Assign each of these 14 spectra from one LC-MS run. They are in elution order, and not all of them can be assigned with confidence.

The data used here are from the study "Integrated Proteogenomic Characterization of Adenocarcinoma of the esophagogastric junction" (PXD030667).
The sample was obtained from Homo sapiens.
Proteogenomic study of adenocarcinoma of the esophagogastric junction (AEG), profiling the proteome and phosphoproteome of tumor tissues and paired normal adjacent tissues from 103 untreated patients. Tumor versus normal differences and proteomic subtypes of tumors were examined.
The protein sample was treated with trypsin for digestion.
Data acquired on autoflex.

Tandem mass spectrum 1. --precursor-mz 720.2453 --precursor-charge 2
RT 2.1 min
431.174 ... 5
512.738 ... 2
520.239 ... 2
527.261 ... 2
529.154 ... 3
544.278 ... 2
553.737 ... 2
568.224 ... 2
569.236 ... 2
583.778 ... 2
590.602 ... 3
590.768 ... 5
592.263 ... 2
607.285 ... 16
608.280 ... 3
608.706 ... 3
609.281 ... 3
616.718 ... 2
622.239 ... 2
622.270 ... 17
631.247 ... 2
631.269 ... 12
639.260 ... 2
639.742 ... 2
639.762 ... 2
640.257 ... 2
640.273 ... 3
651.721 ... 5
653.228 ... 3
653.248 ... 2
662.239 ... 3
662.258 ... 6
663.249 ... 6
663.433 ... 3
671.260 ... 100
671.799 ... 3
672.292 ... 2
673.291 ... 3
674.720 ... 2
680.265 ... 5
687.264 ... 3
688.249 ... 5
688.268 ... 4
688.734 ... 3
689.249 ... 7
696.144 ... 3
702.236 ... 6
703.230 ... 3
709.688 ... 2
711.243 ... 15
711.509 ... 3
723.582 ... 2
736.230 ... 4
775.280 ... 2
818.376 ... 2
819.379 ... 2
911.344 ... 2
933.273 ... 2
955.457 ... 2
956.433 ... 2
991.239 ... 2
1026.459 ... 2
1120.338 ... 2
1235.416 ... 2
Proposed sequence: HS(ph)HSHS(ph)PM(ox)STR, probability 0.70 or HSHS(ph)HS(ph)PM(ox)STR, probability 0.15
Neutral mass: 1438.476 Da
Ion assignments (top candidate): b(4)-H3PO4 431.174 | b(4) 529.154 | y(9)²⁺ 568.224 | y(5) 607.285 | y(10)²⁺ 651.721 | p-H3PO4²⁺ 671.260 | p-CH4SO²⁺ 688.249 | p-H2O²⁺ 711.243 | y(7) 911.344

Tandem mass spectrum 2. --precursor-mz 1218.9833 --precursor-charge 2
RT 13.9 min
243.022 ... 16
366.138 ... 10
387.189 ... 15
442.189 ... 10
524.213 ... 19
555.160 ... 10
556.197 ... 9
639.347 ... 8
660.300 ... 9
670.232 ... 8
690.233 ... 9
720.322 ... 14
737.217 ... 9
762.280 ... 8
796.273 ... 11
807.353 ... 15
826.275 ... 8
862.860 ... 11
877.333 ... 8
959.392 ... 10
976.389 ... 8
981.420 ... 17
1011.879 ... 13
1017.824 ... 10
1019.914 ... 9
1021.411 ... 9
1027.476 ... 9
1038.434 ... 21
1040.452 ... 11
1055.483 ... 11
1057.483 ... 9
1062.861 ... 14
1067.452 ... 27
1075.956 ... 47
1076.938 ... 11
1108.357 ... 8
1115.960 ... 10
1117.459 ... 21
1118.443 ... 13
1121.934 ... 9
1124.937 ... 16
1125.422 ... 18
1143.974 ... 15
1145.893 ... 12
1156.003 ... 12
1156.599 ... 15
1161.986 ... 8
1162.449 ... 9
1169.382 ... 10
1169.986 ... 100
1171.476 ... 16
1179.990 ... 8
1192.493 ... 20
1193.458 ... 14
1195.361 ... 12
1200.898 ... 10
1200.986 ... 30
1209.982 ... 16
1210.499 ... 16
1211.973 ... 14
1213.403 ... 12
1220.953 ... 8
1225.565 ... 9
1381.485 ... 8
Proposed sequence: STPESGDS(ph)DKESVGSSSTSNEGGR, probability 0.45 or STPESGDSDKES(ph)VGSSSTSNEGGR, probability 0.20 or STPES(ph)GDSDKESVGSSSTSNEGGR, probability 0.20 or other, probability 0.15
Neutral mass: 2435.952 Da
Ion assignments (top candidate): y(7) 720.322 | y(8) 807.353 | y(10) 981.420 | y(20)²⁺ 1011.879 | y(11)-NH3 1021.411 | y(11) 1038.434 | y(22)-H3PO4²⁺ 1075.956 | y(22)²⁺ 1124.937 | p-H3PO4²⁺ 1169.986 | p-H2O²⁺ 1209.982 | b(11) 1213.403 | b(13)-H2O 1381.485

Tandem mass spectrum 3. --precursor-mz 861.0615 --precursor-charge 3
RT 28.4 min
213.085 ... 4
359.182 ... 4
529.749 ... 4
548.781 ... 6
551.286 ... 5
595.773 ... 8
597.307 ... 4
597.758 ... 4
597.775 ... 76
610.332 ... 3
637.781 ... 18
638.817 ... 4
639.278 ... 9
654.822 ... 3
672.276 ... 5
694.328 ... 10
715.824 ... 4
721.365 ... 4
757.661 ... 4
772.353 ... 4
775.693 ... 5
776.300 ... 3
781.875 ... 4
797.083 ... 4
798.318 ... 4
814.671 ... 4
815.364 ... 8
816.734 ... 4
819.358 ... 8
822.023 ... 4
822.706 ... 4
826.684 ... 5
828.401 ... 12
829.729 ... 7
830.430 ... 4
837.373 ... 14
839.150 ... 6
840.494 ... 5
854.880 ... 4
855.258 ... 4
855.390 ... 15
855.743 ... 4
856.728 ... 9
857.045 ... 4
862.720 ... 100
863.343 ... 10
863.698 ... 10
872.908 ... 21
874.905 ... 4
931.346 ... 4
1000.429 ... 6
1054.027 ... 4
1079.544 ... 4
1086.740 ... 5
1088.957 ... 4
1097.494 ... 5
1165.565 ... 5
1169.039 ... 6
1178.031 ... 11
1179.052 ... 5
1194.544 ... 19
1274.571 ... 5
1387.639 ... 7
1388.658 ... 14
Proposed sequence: HSPTSEPTPPGDALPPVSS(ph)PHTHR, probability 0.65 or HSPTSEPTPPGDALPPVS(ph)SPHTHR, probability 0.15 or HSPTSEPTPPGDALPPVSSPHT(ph)HR, probability 0.10
Neutral mass: 2580.163 Da
Ion assignments (top candidate): y(10)-H3PO4²⁺ 548.781 | internal PPGDAL 551.286 | y(10)²⁺ 597.775 | b(13)²⁺ 637.781 | b(6) 639.278 | b(14)²⁺ 694.328 | y(15)-H2O²⁺ 815.364 | b(8)-H2O 819.358 | p-H3PO4³⁺ 828.401 | b(8) 837.373 | p-NH3³⁺ 855.390 | y(16)²⁺ 872.908 | y(8) 1000.429 | y(9) 1097.494 | y(22)²⁺ 1179.052 | y(10) 1194.544 | b(13) 1274.571 | b(14) 1387.639

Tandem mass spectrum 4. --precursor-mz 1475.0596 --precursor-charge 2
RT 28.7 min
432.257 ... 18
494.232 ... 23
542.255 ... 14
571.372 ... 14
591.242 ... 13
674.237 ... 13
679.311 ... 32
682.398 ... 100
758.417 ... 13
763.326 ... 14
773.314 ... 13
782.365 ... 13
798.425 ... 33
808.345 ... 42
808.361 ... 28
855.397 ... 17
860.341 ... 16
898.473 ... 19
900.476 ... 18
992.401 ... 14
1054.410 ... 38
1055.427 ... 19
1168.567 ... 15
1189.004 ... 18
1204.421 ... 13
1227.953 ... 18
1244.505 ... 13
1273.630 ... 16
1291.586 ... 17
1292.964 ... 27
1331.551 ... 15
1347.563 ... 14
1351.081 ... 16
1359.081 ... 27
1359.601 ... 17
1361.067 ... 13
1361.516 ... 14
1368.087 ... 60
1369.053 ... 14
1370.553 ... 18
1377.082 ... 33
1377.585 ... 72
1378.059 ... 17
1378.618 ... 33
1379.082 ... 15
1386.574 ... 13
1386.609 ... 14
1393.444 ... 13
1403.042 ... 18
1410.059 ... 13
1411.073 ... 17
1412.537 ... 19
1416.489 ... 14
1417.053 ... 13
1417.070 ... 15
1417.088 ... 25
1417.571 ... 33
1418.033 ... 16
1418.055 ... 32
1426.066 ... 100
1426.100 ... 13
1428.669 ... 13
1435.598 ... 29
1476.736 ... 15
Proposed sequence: LHNENAEMDS(ph)DSSSS(ph)GTETDLHGSLR, probability 0.15 or LHNENAEMDSDS(ph)SSS(ph)GTETDLHGSLR, probability 0.15 or LHNENAEMDS(ph)DSSSSGT(ph)ETDLHGSLR, probability 0.10 or LHNENAEMDSDS(ph)SSSGT(ph)ETDLHGSLR, probability 0.10 or other, probability 0.50
Neutral mass: 2948.105 Da
Ion assignments (top candidate): y(4) 432.257 | b(4) 494.232 | b(5)-NH3 591.242 | b(6) 679.311 | y(6) 682.398 | b(7) 808.361 | y(8) 898.473 | b(9) 1054.410 | y(11)-NH3 1168.567 | y(23)²⁺ 1292.964 | b(13)-H3PO4 1412.537 | p-H3PO4²⁺ 1426.066 | y(14)-H3PO4 1428.669

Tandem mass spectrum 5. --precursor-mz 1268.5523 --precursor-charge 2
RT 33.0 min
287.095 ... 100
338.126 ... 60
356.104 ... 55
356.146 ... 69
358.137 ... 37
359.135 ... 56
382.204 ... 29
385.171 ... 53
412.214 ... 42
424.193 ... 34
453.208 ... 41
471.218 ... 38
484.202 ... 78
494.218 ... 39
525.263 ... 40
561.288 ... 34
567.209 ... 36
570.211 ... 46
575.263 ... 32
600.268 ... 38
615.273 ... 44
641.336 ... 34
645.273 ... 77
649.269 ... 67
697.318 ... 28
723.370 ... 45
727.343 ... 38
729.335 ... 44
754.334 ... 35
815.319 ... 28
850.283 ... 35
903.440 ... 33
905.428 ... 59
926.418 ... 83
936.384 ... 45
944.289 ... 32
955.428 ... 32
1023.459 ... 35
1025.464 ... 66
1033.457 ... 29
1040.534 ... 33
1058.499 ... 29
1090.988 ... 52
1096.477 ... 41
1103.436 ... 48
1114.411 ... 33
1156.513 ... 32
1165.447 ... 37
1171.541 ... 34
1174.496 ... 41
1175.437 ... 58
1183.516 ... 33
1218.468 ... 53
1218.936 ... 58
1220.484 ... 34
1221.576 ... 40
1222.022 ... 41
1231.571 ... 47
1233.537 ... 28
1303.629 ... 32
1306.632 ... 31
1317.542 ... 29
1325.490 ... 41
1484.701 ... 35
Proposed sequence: AGDNIPEEQPVAST(ph)PTTVSDGENK, probability 0.55 or AGDNIPEEQPVAS(ph)TPTTVSDGENK, probability 0.15 or AGDNIPEEQPVASTPT(ph)TVSDGENK, probability 0.10 or AGDNIPEEQPVASTPTT(ph)VSDGENK, probability 0.05 or other, probability 0.15
Neutral mass: 2535.090 Da
Ion assignments (top candidate): b(4) 358.137 | b(5)-H2O 453.208 | b(5) 471.218 | b(7) 697.318 | y(19)²⁺ 1033.457 | b(12) 1221.576

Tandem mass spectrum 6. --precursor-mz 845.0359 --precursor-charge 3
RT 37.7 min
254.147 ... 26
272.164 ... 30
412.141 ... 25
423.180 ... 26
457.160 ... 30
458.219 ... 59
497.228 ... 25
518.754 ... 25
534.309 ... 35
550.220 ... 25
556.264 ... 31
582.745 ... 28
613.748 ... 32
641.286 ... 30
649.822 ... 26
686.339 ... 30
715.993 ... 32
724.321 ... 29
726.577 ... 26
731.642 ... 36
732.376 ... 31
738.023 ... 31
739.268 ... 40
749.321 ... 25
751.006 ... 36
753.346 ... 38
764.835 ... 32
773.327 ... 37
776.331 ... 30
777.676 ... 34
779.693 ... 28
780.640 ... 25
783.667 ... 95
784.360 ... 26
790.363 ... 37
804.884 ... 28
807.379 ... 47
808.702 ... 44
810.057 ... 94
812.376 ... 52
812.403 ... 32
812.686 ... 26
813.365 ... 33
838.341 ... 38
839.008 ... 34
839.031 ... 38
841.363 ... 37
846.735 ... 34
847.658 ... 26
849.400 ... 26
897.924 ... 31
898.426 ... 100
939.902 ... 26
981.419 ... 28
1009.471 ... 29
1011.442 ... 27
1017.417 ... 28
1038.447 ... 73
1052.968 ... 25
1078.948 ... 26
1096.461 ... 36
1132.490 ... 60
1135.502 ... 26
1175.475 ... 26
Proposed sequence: LASADGGS(ph)PEEEEDGEREPLLPR, probability 0.60 or other, probability 0.40
Neutral mass: 2532.086 Da
Ion assignments: b(3)-H2O 254.147 | b(3) 272.164 | b(5) 458.219 | b(6)-H2O 497.228 | b(8)-H3PO4 641.286 | b(8) 739.268 | y(21)³⁺ 783.667 | p-H3PO4³⁺ 812.376 | p-H2O³⁺ 839.031 | y(14)²⁺ 849.400 | y(15)²⁺ 897.924 | y(16)²⁺ 981.419 | y(18)²⁺ 1038.447

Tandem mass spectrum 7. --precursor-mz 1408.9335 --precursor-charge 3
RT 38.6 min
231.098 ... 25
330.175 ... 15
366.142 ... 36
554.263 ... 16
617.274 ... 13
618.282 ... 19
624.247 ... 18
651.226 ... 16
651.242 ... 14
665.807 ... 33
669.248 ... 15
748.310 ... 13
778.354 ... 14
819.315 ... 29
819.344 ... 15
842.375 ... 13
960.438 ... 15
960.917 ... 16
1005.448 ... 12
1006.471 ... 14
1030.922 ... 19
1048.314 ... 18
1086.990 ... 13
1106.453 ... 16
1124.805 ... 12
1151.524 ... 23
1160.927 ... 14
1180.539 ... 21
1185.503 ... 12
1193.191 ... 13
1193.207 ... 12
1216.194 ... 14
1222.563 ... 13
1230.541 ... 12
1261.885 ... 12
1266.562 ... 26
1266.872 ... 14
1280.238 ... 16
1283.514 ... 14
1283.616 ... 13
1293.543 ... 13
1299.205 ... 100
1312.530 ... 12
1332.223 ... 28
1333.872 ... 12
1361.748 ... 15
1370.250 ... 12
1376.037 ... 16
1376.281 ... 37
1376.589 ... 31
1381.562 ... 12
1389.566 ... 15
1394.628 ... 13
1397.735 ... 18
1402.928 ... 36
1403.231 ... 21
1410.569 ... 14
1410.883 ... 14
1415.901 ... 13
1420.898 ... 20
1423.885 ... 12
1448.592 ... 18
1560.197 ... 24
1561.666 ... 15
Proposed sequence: TEVPGS(ph)PAGTEGNC(cam)QEATGPSTVDTQNEPLDMKEPDEEK, probability 0.85 or other, probability 0.15
Calculated monoisotopic mass: 4223.7672 Da | Cleavages seen: 11 of 38 | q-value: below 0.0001 | Neutral mass: 4223.779 Da
Ion assignments: b(2) 231.098 | y(5) 617.274 | b(6) 651.242 | y(11)²⁺ 665.807 | y(13)-H2O²⁺ 778.354 | b(8) 819.315 | y(14)-H2O²⁺ 842.375 | y(8) 1005.448 | b(11) 1106.453 | y(20)²⁺ 1151.524 | y(22)²⁺ 1230.541 | y(36)³⁺ 1299.205 | p-H3PO4³⁺ 1376.281 | y(25)²⁺ 1394.628 | p-H2O³⁺ 1402.928 | p-NH3³⁺ 1403.231 | y(28)²⁺ 1560.197

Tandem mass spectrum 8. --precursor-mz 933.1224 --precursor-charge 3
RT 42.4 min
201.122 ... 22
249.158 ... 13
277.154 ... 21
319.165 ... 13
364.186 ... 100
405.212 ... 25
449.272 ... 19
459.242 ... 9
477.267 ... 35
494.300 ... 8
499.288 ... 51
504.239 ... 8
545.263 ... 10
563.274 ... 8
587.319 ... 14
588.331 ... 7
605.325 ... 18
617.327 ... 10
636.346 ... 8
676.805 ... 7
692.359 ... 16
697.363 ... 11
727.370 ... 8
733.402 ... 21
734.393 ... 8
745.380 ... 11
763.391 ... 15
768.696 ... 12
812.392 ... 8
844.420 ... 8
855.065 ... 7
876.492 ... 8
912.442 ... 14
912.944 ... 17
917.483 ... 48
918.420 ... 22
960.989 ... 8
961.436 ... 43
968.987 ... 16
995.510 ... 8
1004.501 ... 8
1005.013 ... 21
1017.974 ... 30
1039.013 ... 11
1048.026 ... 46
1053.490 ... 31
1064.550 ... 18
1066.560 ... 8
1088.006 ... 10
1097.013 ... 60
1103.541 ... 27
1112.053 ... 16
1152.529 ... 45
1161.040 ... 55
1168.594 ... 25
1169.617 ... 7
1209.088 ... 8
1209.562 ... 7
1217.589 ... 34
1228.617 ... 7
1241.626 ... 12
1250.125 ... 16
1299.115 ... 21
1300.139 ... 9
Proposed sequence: TVYLQSALSSSTS(ph)AEKFPSPHPSPAK, probability 0.25 or TVYLQSALSS(ph)STSAEKFPSPHPSPAK, probability 0.20 or TVYLQSALSSS(ph)TSAEKFPSPHPSPAK, probability 0.20 or TVYLQSALS(ph)SSTSAEKFPSPHPSPAK, probability 0.20
Neutral mass: 2796.345 Da
Ion assignments (top candidate): b(2) 201.122 | internal YL-CO 249.158 | internal YL 277.154 | b(3) 364.186 | internal YLQ 405.212 | a(4) 449.272 | y(9)²⁺ 459.242 | b(4) 477.267 | y(5) 499.288 | b(5)-H2O 587.319 | b(5) 605.325 | y(6) 636.346 | b(6) 692.359 | y(7) 733.402 | b(7)-H2O 745.380 | b(7) 763.391 | b(8) 876.492 | y(18)-H3PO4²⁺ 912.442 | y(18)-H3PO4²⁺ iso1 912.944 | y(9) 917.483 | y(18)²⁺ 961.436 | y(19)-H3PO4²⁺ 968.987 | y(20)-H3PO4²⁺ 1004.501 | y(19)²⁺ 1017.974 | y(21)-H3PO4²⁺ 1048.026 | y(20)²⁺ 1053.490 | y(10) 1064.550 | y(21)-H2O²⁺ 1088.006 | y(21)²⁺ 1097.013 | y(22)-H3PO4²⁺ 1112.053 | y(22)-NH3²⁺ 1152.529 | y(22)²⁺ 1161.040 | y(23)-H3PO4²⁺ 1168.594 | y(23)-NH3²⁺ 1209.088 | y(23)²⁺ 1217.589 | b(24)-H3PO4²⁺ 1241.626 | y(24)-H3PO4²⁺ 1250.125 | y(24)²⁺ 1299.115

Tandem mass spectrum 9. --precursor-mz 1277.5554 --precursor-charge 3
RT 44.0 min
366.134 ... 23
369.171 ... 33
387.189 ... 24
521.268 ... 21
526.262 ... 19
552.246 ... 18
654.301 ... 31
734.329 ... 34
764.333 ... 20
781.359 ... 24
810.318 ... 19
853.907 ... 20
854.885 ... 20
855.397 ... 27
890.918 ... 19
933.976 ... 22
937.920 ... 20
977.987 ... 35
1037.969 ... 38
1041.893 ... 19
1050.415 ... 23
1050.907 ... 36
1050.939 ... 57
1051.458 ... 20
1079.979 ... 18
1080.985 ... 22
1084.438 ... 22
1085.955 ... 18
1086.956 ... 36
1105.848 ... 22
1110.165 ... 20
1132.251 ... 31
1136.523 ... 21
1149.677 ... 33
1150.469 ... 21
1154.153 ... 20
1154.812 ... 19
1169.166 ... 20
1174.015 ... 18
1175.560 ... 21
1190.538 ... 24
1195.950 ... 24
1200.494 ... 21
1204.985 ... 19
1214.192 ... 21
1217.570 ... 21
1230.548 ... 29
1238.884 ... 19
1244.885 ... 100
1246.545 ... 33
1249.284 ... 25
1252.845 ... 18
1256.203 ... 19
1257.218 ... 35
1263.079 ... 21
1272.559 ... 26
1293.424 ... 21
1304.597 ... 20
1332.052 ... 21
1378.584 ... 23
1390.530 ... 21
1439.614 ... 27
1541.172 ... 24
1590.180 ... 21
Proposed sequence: EKEPSYPM(ox)PVQETQAPES(ph)PGENSEQALQTLS(ph)PR, probability 0.45 or EKEPSYPM(ox)PVQETQAPESPGENS(ph)EQALQTLS(ph)PR, probability 0.35 or other, probability 0.20
Neutral mass: 3829.644 Da
Ion assignments (top candidate): b(3)-H2O 369.171 | b(3) 387.189 | y(4) 552.246 | b(6) 734.329 | y(6)-NH3 764.333 | y(6) 781.359 | y(15)²⁺ 853.907 | y(19)²⁺ 1085.955 | y(21)²⁺ 1200.494 | p-H3PO4³⁺ 1244.885 | y(24)²⁺ 1378.584

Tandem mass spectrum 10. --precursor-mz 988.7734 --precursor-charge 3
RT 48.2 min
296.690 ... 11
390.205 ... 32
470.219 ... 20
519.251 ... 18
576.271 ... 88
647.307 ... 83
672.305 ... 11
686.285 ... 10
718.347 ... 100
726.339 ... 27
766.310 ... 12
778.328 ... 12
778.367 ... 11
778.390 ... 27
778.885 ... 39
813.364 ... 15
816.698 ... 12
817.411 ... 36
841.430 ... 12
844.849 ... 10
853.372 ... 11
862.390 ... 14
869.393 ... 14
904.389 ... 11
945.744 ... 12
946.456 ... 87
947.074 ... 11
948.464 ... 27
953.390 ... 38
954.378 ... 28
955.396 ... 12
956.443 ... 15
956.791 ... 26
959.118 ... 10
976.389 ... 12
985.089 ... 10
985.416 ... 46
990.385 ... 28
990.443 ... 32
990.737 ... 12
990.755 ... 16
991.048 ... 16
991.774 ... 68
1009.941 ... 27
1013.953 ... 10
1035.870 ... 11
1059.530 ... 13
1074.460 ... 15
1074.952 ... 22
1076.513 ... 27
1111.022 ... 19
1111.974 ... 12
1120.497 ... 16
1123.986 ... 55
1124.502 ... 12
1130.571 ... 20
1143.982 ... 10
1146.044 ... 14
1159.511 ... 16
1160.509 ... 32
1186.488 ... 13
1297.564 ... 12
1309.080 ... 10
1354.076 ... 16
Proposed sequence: VSGEPQQSGDGSLS(ph)PQAEAIEVAAGESAGR, probability 0.75 or VSGEPQQSGDGS(ph)LSPQAEAIEVAAGESAGR, probability 0.15
Neutral mass: 2963.298 Da
Ion assignments (top candidate): y(4) 390.205 | b(5) 470.219 | y(5) 519.251 | y(6) 576.271 | y(7) 647.307 | y(8) 718.347 | b(7) 726.339 | y(16)²⁺ 778.390 | y(16)²⁺ iso1 778.885 | b(8) 813.364 | y(9) 817.411 | b(9)-NH3 853.372 | y(10) 946.456 | b(10) 985.416 | y(20)²⁺ 990.443 | y(11) 1059.530 | y(12) 1130.571

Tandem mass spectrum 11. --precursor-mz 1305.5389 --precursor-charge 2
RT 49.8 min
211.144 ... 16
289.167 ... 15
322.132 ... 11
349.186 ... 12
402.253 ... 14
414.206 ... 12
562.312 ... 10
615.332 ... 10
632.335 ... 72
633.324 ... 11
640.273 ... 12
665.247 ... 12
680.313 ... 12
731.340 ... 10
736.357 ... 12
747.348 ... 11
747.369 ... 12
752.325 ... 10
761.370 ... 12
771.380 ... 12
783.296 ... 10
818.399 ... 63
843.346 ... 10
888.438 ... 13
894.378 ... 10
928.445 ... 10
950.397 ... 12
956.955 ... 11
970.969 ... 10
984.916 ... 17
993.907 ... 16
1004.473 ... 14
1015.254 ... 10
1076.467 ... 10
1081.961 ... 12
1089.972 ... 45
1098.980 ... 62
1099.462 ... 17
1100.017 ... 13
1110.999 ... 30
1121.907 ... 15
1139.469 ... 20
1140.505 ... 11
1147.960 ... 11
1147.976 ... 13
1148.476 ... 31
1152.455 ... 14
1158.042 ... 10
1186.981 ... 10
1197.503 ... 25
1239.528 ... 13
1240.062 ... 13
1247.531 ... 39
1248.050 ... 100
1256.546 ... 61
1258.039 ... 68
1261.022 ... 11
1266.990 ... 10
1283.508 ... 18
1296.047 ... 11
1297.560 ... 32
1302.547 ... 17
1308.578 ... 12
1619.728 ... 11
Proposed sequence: TDVPLSS(ph)AEEAEC(cam)HWADTELNR, probability 0.85 or TDVPLS(ph)SAEEAEC(cam)HWADTELNR, probability 0.10
Calculated monoisotopic mass: 2609.0741 Da | Cleavages seen: 9 of 21 | Neutral mass: 2609.063 Da
Ion assignments (top candidate): y(2) 289.167 | y(3) 402.253 | y(5) 632.335 | y(6) 747.369 | y(7) 818.399 | y(16)-H3PO4²⁺ 950.397 | y(17)-H3PO4²⁺ 993.907 | y(8) 1004.473 | y(19)-H3PO4²⁺ 1098.980 | y(18)²⁺ 1099.462 | y(19)-NH3²⁺ 1139.469 | y(19)²⁺ 1147.976 | y(19)²⁺ iso1 1148.476 | b(20)-H2O²⁺ 1152.455 | y(20)²⁺ 1197.503 | p-H3PO4²⁺ 1256.546

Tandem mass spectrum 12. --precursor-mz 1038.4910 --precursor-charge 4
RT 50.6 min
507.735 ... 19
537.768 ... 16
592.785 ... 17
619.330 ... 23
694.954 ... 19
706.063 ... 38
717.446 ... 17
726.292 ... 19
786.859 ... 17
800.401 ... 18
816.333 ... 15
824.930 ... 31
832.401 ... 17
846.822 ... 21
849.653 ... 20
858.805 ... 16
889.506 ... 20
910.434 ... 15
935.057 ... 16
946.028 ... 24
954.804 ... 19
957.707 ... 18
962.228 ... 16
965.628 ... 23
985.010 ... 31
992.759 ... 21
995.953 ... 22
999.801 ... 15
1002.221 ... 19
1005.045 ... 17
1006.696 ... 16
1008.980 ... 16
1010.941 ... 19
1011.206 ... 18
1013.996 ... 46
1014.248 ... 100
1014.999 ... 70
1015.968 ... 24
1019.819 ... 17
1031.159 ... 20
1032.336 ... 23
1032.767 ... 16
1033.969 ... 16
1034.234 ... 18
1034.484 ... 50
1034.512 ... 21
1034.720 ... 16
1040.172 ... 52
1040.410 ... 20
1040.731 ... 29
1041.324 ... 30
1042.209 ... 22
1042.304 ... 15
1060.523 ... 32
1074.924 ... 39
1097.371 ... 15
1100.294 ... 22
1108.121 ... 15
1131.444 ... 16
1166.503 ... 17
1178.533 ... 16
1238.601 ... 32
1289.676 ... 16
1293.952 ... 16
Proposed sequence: GS(ph)YMEVEDNRSQVETDDLILKPGVVHVIDVDRGEEK, probability 0.20 or GSY(ph)MEVEDNRSQVETDDLILKPGVVHVIDVDRGEEK, probability 0.20 or GSYMEVEDNRS(ph)QVETDDLILKPGVVHVIDVDRGEEK, probability 0.15 or GSYMEVEDNRSQVET(ph)DDLILKPGVVHVIDVDRGEEK, probability 0.05 or other, probability 0.40
Neutral mass: 4149.935 Da
Ion assignments (top candidate): y(19)³⁺ 706.063 | y(15)²⁺ 824.930 | y(7) 832.401 | p-H3PO4⁴⁺ 1013.996 | p-H3PO4⁴⁺ iso1 1014.248 | b(27)³⁺ 1031.159 | p-H2O⁴⁺ 1033.969 | p-NH3⁴⁺ 1034.234 | p-NH3⁴⁺ iso1 1034.484 | y(9) 1060.523 | b(18)²⁺ 1074.924 | b(19)²⁺ 1131.444 | b(31)³⁺ 1178.533

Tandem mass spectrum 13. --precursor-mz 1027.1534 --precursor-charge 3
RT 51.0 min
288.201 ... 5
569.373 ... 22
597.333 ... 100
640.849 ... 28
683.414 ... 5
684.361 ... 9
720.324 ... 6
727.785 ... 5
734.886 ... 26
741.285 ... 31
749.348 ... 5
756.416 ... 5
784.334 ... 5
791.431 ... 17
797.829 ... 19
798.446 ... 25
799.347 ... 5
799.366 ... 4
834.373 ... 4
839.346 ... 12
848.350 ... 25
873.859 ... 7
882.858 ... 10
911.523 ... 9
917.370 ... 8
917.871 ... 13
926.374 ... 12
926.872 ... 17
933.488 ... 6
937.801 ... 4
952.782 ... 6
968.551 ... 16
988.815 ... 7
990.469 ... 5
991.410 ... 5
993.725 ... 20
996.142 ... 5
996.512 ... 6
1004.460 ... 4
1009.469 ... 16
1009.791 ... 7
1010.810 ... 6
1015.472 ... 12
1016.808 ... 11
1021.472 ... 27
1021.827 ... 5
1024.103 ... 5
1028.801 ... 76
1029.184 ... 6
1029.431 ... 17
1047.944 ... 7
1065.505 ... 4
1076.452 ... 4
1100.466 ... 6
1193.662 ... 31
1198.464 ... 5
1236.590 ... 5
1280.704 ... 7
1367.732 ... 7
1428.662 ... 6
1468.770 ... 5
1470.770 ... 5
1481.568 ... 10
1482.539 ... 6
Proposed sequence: QPPGTQQSHSS(ph)PGEITSSPQGLDNPALLR, probability 0.40 or QPPGTQQS(ph)HSSPGEITSSPQGLDNPALLR, probability 0.25 or QPPGTQQSHS(ph)SPGEITSSPQGLDNPALLR, probability 0.15 or QPPGT(ph)QQSHSSPGEITSSPQGLDNPALLR, probability 0.05
Neutral mass: 3078.438 Da
Ion assignments (top candidate): y(2) 288.201 | y(5) 569.373 | y(11)²⁺ 597.333 | y(12)²⁺ 640.849 | y(6) 683.414 | y(13)²⁺ 684.361 | b(7)-NH3 720.324 | y(14)²⁺ 734.886 | b(14)-NH3²⁺ 741.285 | y(15)²⁺ 791.431 | b(15)-NH3²⁺ 797.829 | y(7) 798.446 | b(16)-NH3²⁺ 848.350 | y(8) 911.523 | y(9) 968.551 | p-NH3³⁺ 1021.472 | b(20)-NH3²⁺ 1047.944 | b(21)-NH3²⁺ 1076.452 | y(11) 1193.662 | b(11)-NH3 1198.464 | y(12) 1280.704 | y(13) 1367.732 | y(14) 1468.770 | b(14)-NH3 1481.568

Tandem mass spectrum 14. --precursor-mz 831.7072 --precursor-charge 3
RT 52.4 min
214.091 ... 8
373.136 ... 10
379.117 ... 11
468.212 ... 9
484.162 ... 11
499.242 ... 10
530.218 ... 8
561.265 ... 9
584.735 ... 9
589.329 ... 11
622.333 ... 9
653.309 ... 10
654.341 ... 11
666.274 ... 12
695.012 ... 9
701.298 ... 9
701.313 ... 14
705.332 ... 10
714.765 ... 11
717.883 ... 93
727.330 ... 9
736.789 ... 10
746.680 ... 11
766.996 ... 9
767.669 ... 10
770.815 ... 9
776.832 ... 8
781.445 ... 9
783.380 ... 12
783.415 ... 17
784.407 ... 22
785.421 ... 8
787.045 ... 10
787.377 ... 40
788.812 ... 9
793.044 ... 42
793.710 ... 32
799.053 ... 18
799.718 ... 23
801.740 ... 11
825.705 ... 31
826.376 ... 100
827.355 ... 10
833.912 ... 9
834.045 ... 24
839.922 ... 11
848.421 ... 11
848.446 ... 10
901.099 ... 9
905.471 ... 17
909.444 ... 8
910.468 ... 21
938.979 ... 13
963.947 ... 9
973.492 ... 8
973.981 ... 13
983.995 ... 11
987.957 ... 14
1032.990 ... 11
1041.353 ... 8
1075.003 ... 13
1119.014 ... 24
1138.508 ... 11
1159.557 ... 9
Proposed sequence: QESSSS(ph)LEMPSGVALEEGAHVLR, probability 0.80 or other, probability 0.20
Neutral mass: 2492.100 Da
Ion assignments: b(7)-H3PO4 701.313 | y(14)²⁺ 717.883 | y(7) 781.445 | y(15)²⁺ 783.415 | p-H3PO4³⁺ 799.053 | p-H2O³⁺ 825.705 | y(8) 910.468 | y(18)-H3PO4²⁺ 938.979 | y(18)²⁺ 987.957 | b(9)-H2O 1041.353 | y(20)²⁺ 1075.003